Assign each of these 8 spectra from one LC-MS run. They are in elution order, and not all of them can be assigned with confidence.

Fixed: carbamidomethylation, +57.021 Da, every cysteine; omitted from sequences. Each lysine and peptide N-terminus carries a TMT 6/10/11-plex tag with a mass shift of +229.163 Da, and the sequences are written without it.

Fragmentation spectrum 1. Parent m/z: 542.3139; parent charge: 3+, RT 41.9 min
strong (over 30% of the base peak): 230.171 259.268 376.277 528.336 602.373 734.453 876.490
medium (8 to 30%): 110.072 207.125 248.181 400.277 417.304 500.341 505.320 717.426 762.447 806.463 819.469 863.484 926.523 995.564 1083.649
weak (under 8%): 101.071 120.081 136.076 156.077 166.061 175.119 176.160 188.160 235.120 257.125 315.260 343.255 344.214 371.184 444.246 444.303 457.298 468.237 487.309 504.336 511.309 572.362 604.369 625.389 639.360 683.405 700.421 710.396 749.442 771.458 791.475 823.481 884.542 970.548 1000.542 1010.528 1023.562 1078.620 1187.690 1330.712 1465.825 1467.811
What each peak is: Q immonium at 101.07 | H immonium at 110.07 | F immonium at 120.08 | int. PH-CO at 207.13 | cleaved tag at 230.17 | int. PH at 235.12 | a1 at 315.26 | b1 at 343.26 | y1 at 376.28 | b2 at 400.28 | y2-H2O at 487.31 | a3 at 500.34 | y2 at 505.32 | b3-NH3 at 511.31 | b3 at 528.34 | y3 at 602.37 | b4 at 625.39 | a5 at 734.45 | y4 at 749.44 | b5 at 762.45 | a6 at 791.48 | y5 at 806.46 | b6 at 819.47 | y6 at 863.48 | b7 at 876.49 | a8 at 995.56 | y7 at 1000.54 | b8 at 1023.56
Sequence: IGQPHGGFPEK
Match confidence: 99%
Close rivals: -
Protein: Pyruvate carboxylase (pyc, Q9KWU4); Organism: Bacillus subtilis; Measured neutral mass: 1623.920 Da

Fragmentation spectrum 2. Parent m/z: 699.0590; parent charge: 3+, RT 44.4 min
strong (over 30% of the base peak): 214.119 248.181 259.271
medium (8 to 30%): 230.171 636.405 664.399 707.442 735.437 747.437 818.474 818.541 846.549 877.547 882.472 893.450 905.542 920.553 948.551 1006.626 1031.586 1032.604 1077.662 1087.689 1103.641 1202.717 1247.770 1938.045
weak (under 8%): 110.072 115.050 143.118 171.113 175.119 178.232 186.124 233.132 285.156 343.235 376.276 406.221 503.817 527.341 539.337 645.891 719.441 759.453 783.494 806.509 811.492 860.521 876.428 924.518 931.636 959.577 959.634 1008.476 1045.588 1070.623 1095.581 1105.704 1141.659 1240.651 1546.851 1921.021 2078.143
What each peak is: y1 at 175.12 | cleaved tag at 230.17 | b4 at 846.55 | y7-NH3 at 876.43 | y7 at 893.45 | a5 at 931.64 | b5 at 959.63 | y8 at 1008.48 | b6 at 1087.69 | b7 at 1202.72 | b10 at 1546.85
Sequence: TKGTIQN[Deamidated]QESFLNR
Match confidence: 70%
Close rivals: -
Measured neutral mass: 2094.155 Da

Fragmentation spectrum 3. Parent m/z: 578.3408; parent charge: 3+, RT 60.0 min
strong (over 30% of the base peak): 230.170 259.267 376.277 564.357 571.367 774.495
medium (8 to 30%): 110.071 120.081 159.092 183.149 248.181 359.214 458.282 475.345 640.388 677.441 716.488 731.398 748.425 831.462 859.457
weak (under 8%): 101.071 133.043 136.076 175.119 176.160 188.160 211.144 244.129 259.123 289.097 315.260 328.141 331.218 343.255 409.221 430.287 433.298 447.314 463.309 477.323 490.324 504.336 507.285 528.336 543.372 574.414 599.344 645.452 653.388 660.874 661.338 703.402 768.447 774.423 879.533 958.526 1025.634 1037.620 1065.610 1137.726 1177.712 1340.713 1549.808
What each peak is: Q immonium at 101.07 | C(cam) immonium at 133.04 | cleaved tag at 230.17 | a1 at 331.22 | b1 at 359.21 | y1 at 376.28 | a2 at 430.29 | b2 at 458.28 | y2 at 477.32 | a3 at 543.37 | y3 at 564.36 | b3 at 571.37 | y4 at 677.44 | a4 at 703.40 | b4 at 731.40 | y5 at 774.50 | a5 at 831.46 | b5 at 859.46 | b6 at 958.53
Sequence: EVLCQVPISTK at M+1
Match confidence: 99%
Close rivals: -
Protein: Malonate-semialdehyde dehydrogenase (iolA, P42412); Organism: Bacillus subtilis; Measured neutral mass: 1732.001 Da (M+1 peak)

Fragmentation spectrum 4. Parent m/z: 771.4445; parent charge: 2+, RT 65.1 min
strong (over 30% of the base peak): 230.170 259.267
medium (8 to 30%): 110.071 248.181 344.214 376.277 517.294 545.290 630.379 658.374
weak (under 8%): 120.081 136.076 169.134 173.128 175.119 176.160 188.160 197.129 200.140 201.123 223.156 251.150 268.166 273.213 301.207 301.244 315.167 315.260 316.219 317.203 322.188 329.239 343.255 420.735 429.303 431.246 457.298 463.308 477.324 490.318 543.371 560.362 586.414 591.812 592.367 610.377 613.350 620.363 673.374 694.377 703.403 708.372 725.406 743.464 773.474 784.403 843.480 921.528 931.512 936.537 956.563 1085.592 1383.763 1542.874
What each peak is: F immonium at 120.08 | Y immonium at 136.08 | cleaved tag at 230.17 | a1 at 316.22 | b1 at 344.21 | y1 at 376.28 | a2 at 429.30 | b2 at 457.30 | y2 at 463.31 | a3 at 592.37 | y3 at 610.38 | b3 at 620.36 | y4-NH3 at 708.37 | y4 at 725.41 | y6 at 921.53 | b6 at 931.51
Sequence: NIYPVDFSK at M+1
Match confidence: 99%
Close rivals: -
Protein: Uncharacterized membrane protein YobI (yobI, O34784); Organism: Bacillus subtilis; Measured neutral mass: 1540.874 Da (M+1 peak)

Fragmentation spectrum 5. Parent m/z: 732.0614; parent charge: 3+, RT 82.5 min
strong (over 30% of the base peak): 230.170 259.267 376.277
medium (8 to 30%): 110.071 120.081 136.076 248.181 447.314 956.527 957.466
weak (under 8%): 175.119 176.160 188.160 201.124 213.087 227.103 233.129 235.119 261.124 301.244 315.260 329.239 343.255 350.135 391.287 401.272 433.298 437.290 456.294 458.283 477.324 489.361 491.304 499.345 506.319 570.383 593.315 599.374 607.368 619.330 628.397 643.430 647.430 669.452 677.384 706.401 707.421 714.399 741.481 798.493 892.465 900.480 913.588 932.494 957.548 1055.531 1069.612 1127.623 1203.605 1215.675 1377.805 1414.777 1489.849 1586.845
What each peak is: H immonium at 110.07 | Y immonium at 136.08 | cleaved tag at 230.17 | a1 at 301.24 | b1 at 329.24 | y1 at 376.28 | y2 at 491.30 | b3 at 499.35 | b5 at 669.45 | y3 at 677.38 | b6 at 798.49
Sequence: VVAIGEMGLDYHWDK at M+3
Match confidence: 85%
Close rivals: -
Protein: Uncharacterized metal-dependent hydrolase YabD (yabD, P37545); Organism: Bacillus subtilis; Measured neutral mass: 2193.162 Da (M+3 peak)

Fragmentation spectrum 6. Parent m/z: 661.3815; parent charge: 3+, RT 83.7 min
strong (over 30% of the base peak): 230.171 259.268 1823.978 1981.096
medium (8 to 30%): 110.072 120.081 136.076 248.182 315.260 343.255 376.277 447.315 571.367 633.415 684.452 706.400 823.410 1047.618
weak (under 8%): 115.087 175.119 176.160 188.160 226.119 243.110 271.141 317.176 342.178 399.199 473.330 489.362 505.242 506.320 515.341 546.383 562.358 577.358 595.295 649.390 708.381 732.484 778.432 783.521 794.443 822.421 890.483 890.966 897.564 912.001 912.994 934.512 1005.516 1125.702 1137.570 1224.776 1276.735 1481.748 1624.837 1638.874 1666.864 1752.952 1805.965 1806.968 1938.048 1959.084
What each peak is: Y immonium at 136.08 | cleaved tag at 230.17 | a1 at 315.26 | b1 at 343.26 | y1 at 376.28 | b2 at 506.32 | y2 at 562.36 | b3 at 577.36 | y3 at 649.39 | b4 at 706.40 | y4 at 778.43 | b6 at 934.51 | y6 at 1047.62 | y11 at 1638.87
Sequence: IYAEIDRLESWK at M+1
Match confidence: 99%
Close rivals: -
Protein: Septation ring formation regulator EzrA (ezrA, O34894); Organism: Bacillus subtilis; Measured neutral mass: 1981.123 Da (M+1 peak)

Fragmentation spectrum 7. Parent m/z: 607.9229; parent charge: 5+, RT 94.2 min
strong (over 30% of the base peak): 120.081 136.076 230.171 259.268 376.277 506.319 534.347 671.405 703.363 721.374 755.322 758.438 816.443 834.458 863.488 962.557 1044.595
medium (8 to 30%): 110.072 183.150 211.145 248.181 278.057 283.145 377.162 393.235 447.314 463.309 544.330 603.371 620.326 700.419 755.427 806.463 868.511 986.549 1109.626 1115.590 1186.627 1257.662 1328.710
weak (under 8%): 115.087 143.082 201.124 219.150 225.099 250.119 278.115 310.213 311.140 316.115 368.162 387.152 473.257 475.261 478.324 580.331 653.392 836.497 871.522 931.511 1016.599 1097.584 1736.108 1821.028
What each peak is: H immonium at 110.07 | int. AA-CO at 115.09 | F immonium at 120.08 | Y immonium at 136.08 | int. AA at 143.08 | int. LP-CO at 183.15 | int. IS at 201.12 | int. LP at 211.15 | int. SH at 225.10 | cleaved tag at 230.17 | int. NY-CO at 250.12 | int. NY at 278.12 | int. FY-CO at 283.15 | int. FY at 311.14 | int. AED at 316.12 | int. FYG at 368.16 | y1 at 376.28 | int. AAED at 387.15 | b1 at 393.24 | y2 at 447.31 | a2 at 478.32 | b2 at 506.32 | y3 at 534.35 | b3 at 603.37 | y10-H2O++ at 620.33 | y4-H2O at 653.39 | y4 at 671.41 | b4 at 700.42 | y5 at 758.44 | b5 at 863.49 | y6 at 871.52 | b6 at 962.56 | y7 at 986.55 | y8-H2O at 1097.58 | b7 at 1109.63 | y8 at 1115.59 | y9 at 1186.63 | y10 at 1257.66 | y11 at 1328.71
Sequence: YLPPYVFYGVNYAAAEDISHSAK at M+2
Match confidence: 98%
Close rivals: -
Protein: General stress protein 14 (ywrO, P80871); Organism: Bacillus subtilis; Measured neutral mass: 3034.578 Da (M+2 peak)

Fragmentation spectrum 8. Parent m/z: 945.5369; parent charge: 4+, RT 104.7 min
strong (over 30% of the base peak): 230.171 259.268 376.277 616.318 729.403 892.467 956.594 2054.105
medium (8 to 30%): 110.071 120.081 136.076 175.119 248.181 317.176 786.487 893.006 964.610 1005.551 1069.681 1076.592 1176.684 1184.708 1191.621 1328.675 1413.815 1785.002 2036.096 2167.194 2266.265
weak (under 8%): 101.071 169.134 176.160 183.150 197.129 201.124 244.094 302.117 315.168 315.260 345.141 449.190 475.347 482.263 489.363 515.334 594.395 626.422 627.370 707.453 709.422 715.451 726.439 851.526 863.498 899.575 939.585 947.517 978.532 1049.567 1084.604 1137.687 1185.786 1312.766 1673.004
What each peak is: Q immonium at 101.07 | H immonium at 110.07 | Y immonium at 136.08 | y1 at 175.12 | int. VT at 201.12 | cleaved tag at 230.17 | int. QD at 244.09 | int. TQD at 345.14 | int. PGDIV at 482.26 | y4 at 515.33 | int. HVK at 594.40 | b4 at 616.32 | int. KPGD at 627.37 | int. N[Deamidated]HVK at 709.42 | y6 at 715.45 | b5 at 729.40 | y7 at 786.49 | b6 at 892.47 | b12++ at 893.01 | y8 at 899.58 | y9 at 956.59 | b7 at 1005.55 | y10 at 1069.68 | b8 at 1076.59 | y11 at 1184.71 | b9 at 1191.62 | y12 at 1312.77 | b10 at 1328.68 | y13 at 1413.82 | b12 at 1785.00 | b15-H2O at 2036.10 | b15 at 2054.11 | b16 at 2167.19 | b17 at 2266.27
Sequence: EAADLYIAN[Deamidated]HVKPGDIVVTQDIGLASLLLNR at M+1
Match confidence: 90%
Close rivals: -
Protein: UPF0178 protein YqxD (yqxD, P17868); Organism: Bacillus subtilis; Measured neutral mass: 3778.118 Da (M+1 peak)

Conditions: Organism(s): Bacillus subtilis PY79. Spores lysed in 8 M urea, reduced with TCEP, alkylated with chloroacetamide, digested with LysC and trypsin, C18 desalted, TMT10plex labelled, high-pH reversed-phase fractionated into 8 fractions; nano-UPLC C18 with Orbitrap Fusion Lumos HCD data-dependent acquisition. Sample details: strain: PY79; material: mature spores; extract: high pH reversed-phase peptide fraction; fraction: 5. Digestion of the proteins employed trypsin.